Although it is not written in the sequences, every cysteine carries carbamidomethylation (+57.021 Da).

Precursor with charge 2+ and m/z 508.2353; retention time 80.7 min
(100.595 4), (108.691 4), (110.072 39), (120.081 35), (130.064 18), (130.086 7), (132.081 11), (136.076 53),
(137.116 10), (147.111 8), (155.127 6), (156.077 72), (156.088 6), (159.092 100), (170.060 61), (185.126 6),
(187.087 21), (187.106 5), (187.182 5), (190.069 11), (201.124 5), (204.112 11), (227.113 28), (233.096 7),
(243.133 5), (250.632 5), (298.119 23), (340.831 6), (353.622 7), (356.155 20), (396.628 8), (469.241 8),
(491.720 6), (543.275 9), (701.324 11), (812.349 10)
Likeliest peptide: WQTMIEAH
Match confidence: 99%
Modifications: none
Formula: C45H66N12O13S
Error: -3.2 ppm
Intensity explained: 50%
Bond coverage: 5 of 7
From protein: Small ribosomal subunit protein eS1 (RPS3A, P61247)
Position in protein: 117-124
Organism: Homo sapiens
Neutral mass: 1014.456 Da
Fragment annotation: y_1+ (156.077), y_2+ (227.113), y_3+ (356.155), y_4+ (469.241), y_6+ (701.324), y_7-NH3+ (812.349), b_2-NH3+ (298.119), internal-TM (233.096), internal-IE (243.133), H immonium (110.072), W immonium (159.092)

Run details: The origin of the sample is Homo sapiens. Sample conditions: material: formalin-fixed paraffin-embedded tumor tissue; clinical group: diffuse large B-cell lymphoma; mixed: patient tumor and super-SILAC cell line standard; extract: tryptic peptides, strong anion exchange fractionation. Fragmentation was carried out by HCD.